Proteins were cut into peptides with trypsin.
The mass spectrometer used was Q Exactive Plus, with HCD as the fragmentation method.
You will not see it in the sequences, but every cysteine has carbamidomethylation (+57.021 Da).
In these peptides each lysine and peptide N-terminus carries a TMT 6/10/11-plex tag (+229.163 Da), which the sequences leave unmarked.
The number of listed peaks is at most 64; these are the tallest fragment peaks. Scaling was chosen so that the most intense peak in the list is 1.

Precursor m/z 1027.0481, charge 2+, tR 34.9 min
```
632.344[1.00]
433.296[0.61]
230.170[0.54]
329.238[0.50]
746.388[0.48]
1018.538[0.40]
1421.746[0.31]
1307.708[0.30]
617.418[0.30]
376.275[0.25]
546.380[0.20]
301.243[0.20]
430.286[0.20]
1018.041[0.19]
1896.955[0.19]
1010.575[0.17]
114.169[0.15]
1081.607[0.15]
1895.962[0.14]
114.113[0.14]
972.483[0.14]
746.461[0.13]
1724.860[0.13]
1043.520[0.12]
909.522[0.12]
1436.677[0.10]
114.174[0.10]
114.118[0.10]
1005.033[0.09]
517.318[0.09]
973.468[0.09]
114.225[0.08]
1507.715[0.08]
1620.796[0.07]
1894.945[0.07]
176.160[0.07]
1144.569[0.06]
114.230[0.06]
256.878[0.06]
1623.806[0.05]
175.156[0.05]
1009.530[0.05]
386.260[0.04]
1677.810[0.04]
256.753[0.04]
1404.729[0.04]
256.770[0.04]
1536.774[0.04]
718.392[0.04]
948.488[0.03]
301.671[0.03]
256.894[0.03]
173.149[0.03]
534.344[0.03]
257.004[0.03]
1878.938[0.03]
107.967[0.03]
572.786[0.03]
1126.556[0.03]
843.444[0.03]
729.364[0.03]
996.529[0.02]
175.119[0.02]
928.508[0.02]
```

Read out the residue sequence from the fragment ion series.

Converting the precursor at m/z 1027.0481 (2+) to neutral mass gives 2052.082 Da.

Beginning at water plus a proton (19.018), read the y ions from the C-terminus:
y1 376.275: +357.257 = K(+229.16)
y2 433.296: +57.021 = G
y3 546.380: +113.084 = L/I
y4 617.418: +71.038 = A
y5 746.461: +129.043 = E
y6 909.522: +163.061 = Y
y7 1010.575: +101.053 = T
y8 1081.607: +71.032 = A
y10 1307.708: +226.101 = a gap consistent with E + P
y11 1421.746: +114.038 = N
y12 1536.774: +115.028 = D
y13 1623.806: +87.032 = S
y14 1724.860: +101.054 = T
What remains between the final y ion and the whole peptide (MH+)? 328.23 = V with the terminal +229.16

b ions, from the N-terminus, starting at a proton (1.007):
b1 329.238: +328.231 = V with the terminal +229.16
b2 430.286: +101.048 = T
b3 517.318: +87.032 = S
b4 632.344: +115.026 = D
b5 746.388: +114.044 = N
b6 843.444: +97.056 = P
b7 972.483: +129.039 = E
b8 1043.520: +71.037 = A
b9 1144.569: +101.049 = T
b11 1436.677: +292.108 = a gap consistent with E + Y
b12 1507.715: +71.038 = A
b13 1620.796: +113.081 = L/I
b14 1677.810: +57.014 = G
Delta mass, final b ion to full peptide (MH+ minus water): 357.27 = K(+229.16)

The matched peptide reads VTSDNPEATYEALGK and has a calculated mass of 2052.078 Da. Caveat: nothing in these steps tells L from I.

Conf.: 0.99
Fragment ions:
- intact tag, 230.170
- a1, 301.243
- b1, 329.238
- y1, 376.275
- b2, 430.286
- y2, 433.296
- b3, 517.318
- y3, 546.380
- y4, 617.418
- b4, 632.344
- a5, 718.392
- b5-17, 729.364
- b5, 746.388
- y5, 746.461
- b6, 843.444
- y6, 909.522
- b7, 972.483
- y7, 1010.575
- p-18^2, 1018.041
- p-17^2, 1018.538
- b8, 1043.520
- y8, 1081.607
- b9-18, 1126.556
- b9, 1144.569
- y10, 1307.708
- y11-17, 1404.729
- y11, 1421.746
- b11, 1436.677
- b12, 1507.715
- y12, 1536.774
- b13, 1620.796
- y13, 1623.806
- b14, 1677.810
- y14, 1724.860